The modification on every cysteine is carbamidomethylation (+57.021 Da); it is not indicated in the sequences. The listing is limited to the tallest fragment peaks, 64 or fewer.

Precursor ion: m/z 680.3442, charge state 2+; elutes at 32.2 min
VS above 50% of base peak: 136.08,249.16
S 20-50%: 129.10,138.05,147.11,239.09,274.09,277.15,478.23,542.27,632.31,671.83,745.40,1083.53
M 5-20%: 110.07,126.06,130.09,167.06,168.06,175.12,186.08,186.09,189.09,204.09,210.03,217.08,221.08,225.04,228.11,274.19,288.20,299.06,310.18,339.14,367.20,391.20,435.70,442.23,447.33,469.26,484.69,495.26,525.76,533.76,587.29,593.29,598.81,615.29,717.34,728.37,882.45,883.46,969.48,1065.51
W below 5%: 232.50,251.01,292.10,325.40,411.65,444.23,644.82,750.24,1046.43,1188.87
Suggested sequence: YINSHIHQGYK (0.99)
PTMs: none | Chemical formula: C62H90N18O17 | Calculated monoisotopic mass: 1358.6731 Da | Matched intensity: 67% | Backbone bonds with an ion: 10 of 10 | From protein: Alpha-2-HS-glycoprotein (AHSG, A0A5F5Q0V8) | Position in protein: 47-57 | Species: Equus caballus | Cleavage: one end was not made by the enzyme | Stretches of unproven order: none
Annotation:
249.16: a2+
136.08: imm(Y)
632.31: y5+
542.27: y9++
1083.53: y9+
147.11: y1+
745.40: y6+
478.23: b4+
671.83: prec-NH3++
129.10: y1-H2O+
277.15: b2+
367.20: y3+
615.29: b5+
391.20: b3+
495.26: y4+
130.09: y1-NH3+
728.37: b6+
882.45: y7+
969.48: y8+
110.07: imm(H)
525.76: b9++
598.81: y10++
186.09: int. QG
587.29: a5+
310.18: y2+
339.14: int. NSH
533.76: y9-NH3++

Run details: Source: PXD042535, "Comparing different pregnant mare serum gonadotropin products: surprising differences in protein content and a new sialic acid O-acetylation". The material is from Equus caballus. 50 µg of each product digested by modified FASP (3K MWCO filter, DTT reduction, iodoacetamide alkylation) with trypsin or GluC for 16 h, C18 ZipTip desalting; LC-MS/MS on Q Exactive. Recorded for this sample: material: pregnant mare serum gonadotropin product; product: company D. Digestion was done with trypsin. Spectra were acquired on Q Exactive.